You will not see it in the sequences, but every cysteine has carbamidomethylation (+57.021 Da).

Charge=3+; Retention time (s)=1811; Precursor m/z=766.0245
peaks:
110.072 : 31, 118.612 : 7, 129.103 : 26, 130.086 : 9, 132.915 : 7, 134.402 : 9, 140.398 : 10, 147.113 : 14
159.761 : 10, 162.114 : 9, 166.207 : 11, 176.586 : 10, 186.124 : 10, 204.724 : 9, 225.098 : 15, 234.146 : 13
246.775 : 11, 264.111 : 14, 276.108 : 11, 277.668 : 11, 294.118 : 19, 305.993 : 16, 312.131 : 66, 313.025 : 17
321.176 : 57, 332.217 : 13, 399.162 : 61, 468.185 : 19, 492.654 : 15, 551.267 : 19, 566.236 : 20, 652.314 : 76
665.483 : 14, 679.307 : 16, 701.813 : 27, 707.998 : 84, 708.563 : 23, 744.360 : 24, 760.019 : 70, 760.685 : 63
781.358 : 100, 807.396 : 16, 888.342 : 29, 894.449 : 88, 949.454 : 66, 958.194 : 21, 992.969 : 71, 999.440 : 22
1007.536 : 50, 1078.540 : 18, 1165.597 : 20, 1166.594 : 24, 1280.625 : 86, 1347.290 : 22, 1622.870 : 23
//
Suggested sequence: SSHSSSSGNGKDSALLETTESSK
Confidence: 99%
Molecular formula: C90H150N28O42 | Monoisotopic mass: 2295.0462 Da | Taxon: Homo sapiens | Observed mass: 2295.052 Da | Order not fixed by the main ion series: S5-G10, S13-A14, T19-E20
Annotation: 781.358 [y7]; 894.449 [y8]; 1280.625 [y12]; 707.998 [y21+++]; 652.314 [y6]; 992.969 [y20++]; 760.019 [prec-H2O+++]; 949.454 [y19++]; 312.131 [b3]; 399.162 [b4]; 321.176 [y3]; 1007.536 [y9]; 110.072 [imm(H)]; 888.342 [b10]; 701.813 [b15++]; 129.103 [y1-H2O]; 1166.594 [y11 13C]; 566.236 [b12++]; 1165.597 [y11]; 468.185 [b5-H2O]; 551.267 [y5]; 294.118 [b3-H2O]; 225.098 [SH internal]; 147.113 [y1]; 234.146 [y2]; 186.124 [GK internal]; 130.086 [y1-NH3]

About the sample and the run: The sample derives from Homo sapiens. The digest was prepared with trypsin. Peptides were fragmented with HCD.